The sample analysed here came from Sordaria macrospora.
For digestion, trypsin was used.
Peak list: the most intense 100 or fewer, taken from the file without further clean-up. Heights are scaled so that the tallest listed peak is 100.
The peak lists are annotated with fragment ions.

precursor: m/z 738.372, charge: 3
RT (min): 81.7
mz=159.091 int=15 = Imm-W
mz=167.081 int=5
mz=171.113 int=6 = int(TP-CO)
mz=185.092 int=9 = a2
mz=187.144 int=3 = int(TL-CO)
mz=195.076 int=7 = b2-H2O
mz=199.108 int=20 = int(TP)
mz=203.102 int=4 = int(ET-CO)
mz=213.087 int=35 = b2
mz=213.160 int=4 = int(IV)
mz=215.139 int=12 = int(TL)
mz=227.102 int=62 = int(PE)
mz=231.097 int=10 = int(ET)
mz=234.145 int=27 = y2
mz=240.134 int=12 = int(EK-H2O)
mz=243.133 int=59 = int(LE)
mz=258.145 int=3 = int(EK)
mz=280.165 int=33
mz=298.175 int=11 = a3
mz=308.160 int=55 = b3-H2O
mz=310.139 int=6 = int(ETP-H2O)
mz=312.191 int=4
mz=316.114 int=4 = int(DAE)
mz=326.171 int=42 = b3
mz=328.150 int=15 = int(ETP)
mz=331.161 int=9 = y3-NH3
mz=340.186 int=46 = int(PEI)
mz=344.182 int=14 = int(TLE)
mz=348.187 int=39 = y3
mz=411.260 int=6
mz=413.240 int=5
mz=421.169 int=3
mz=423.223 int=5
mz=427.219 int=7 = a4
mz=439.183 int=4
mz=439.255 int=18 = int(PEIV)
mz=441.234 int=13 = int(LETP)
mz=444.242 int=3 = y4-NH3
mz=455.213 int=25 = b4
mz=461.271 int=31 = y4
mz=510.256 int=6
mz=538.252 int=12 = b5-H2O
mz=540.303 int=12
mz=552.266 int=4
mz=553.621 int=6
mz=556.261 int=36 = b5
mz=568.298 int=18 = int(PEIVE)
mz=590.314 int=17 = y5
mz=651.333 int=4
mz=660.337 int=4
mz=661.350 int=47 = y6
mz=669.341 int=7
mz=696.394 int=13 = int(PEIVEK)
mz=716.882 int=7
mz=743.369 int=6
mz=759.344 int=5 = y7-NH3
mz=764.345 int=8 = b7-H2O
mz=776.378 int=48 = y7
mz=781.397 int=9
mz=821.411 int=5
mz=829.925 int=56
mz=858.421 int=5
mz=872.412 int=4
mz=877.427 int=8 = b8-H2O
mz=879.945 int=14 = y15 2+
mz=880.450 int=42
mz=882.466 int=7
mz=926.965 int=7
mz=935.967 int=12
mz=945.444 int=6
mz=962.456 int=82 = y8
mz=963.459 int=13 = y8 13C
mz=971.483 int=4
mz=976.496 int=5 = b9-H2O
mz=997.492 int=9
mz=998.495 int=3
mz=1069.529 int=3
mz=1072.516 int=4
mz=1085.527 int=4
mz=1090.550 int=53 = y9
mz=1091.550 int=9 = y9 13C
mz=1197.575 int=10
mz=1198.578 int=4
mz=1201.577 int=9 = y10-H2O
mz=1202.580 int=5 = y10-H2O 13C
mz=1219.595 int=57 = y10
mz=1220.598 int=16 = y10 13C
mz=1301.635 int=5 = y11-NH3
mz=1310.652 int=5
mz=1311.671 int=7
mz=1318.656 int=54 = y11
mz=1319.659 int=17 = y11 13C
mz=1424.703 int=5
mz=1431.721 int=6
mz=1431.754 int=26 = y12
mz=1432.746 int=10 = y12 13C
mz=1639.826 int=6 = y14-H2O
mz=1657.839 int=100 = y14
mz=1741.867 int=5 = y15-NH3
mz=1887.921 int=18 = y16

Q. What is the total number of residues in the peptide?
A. Peptide length = 19 residues.

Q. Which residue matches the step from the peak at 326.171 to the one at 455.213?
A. That is a gap of 129.042, so it matches glutamate (E) (residue mass 129.043).

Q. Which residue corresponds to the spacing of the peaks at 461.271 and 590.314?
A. Gap 129.043: glutamate (E), residue mass 129.043.

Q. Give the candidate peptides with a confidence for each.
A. (-17.03)-QTLETPEIVEKWDAEINSK
Chance of being right: 99%
Alternatives: n/a

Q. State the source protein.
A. glycine--tRNA ligase (SMACR_08842, A0A8S8ZGD1), residues 478 to 496.

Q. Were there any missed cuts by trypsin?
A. The enzyme failed to cut after K11, giving a count of 1.